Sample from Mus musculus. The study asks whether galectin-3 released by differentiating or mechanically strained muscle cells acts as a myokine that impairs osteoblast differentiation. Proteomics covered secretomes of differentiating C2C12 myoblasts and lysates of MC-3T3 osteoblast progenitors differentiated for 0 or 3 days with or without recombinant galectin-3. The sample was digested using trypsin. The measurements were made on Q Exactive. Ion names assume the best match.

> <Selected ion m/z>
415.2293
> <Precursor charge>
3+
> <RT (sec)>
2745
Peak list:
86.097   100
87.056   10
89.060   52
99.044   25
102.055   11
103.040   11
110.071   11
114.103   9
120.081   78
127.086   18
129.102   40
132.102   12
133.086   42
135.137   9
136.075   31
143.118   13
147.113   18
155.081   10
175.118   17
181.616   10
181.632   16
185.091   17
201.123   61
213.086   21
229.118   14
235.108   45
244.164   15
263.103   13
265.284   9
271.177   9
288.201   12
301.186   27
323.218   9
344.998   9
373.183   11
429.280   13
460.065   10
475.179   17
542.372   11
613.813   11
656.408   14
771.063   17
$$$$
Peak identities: 147.113 = y1; 244.164 = y2; 301.186 = y3; 429.280 = y4; 656.408 = y6; 213.086 = b2; 475.179 = b4; 129.102 = y1-H2O; 185.091 = a2; 86.097 = Imm-L/I; 87.056 = Imm-N; 120.081 = Imm-F
Best hit: PDFDLNLKGPK
Match probability: 0.99
Alternatives: none
Mods: none | Elemental formula: C57H90N14O17 | Theoretical neutral mass: 1242.6608 Da | Bond coverage: 7 of 10 | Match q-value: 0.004 | Protein match: AHNAK nucleoprotein (Ahnak, E9Q616) | Taxon: Mus musculus | Observed mass: 1242.666 Da | Termini: one end was not made by the enzyme | Residues the ladder does not order: P1-D2, F3-D4, N6-L7